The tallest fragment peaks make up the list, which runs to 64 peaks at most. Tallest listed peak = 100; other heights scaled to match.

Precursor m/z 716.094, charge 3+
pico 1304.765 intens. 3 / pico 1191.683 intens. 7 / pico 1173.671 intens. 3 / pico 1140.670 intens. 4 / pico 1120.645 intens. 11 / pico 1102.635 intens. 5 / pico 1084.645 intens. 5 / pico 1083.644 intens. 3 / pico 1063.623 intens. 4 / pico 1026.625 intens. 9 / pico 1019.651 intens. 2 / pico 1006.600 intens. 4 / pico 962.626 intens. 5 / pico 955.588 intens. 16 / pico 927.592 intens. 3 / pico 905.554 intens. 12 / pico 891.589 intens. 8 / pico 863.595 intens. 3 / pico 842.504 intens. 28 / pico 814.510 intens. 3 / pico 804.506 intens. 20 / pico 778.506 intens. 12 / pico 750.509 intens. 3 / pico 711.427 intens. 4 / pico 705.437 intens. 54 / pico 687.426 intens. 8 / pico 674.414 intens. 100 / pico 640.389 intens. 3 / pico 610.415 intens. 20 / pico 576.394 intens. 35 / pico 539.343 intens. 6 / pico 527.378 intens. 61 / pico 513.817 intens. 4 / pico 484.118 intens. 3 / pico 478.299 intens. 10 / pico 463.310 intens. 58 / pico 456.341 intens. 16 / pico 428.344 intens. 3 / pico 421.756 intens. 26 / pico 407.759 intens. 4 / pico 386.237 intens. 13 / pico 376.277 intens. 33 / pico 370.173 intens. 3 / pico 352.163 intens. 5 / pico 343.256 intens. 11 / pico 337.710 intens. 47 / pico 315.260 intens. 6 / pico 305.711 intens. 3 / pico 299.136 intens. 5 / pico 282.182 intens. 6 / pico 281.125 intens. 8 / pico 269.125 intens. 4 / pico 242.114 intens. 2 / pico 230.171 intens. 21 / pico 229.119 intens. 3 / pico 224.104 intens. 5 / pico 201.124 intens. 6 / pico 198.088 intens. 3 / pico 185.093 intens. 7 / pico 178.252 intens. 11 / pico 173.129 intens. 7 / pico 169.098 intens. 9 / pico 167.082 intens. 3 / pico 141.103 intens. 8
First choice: [TMT6plex]-ILAM[Oxidation]PALAGGTTVELSK[TMT6plex] 99%
Modifications: a TMT 6/10/11-plex tag on the N-terminus, oxidation on M4 and a TMT 6/10/11-plex tag on K17
Calculated monoisotopic mass: 2145.2485 Da
Share of listed intensity explained: 77%
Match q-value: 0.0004
From protein: NADH-quinone oxidoreductase subunit J (Dhaf_3745, B8FRK1)
Protein positions: 119-135
Neutral mass: 2145.260 Da
Fragment annotation: 141.103 (int. PA-28); 169.098 (int. PA); 173.129 (int. TV-28); 201.124 (int. TV); 229.119 (int. VE); 230.171 (tag ion); 282.182 (int. PAL); 315.260 (a1); 343.256 (b1); 376.277 (y1); 428.344 (a2); 456.341 (b2); 463.310 (y2); 527.378 (b3); 576.394 (y3); 610.415 (b4-64); 674.414 (b4); 687.426 (y4-18); 705.437 (y4); 778.506 (b6-64); 804.506 (y5); 814.510 (a6); 842.504 (b6); 891.589 (b7-64); 905.554 (y6); 927.592 (a7); 955.588 (b7); 962.626 (b8-64); 1006.600 (y7); 1019.651 (b9-64); 1026.625 (b8); 1063.623 (y8); 1083.644 (b9); 1102.635 (y9-18); 1120.645 (y9); 1140.670 (b10); 1173.671 (y10-18); 1191.683 (y10); 1304.765 (y11)

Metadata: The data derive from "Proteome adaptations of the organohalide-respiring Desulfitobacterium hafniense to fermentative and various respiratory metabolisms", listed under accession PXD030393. Source species: Desulfitobacterium hafniense DCB-2. Sample details: strain: DCB-2; material: cells; extract: OFF-Gel peptide fraction; fraction: 04. Protease: trypsin. Data were collected with HCD fragmentation on Orbitrap Fusion Lumos.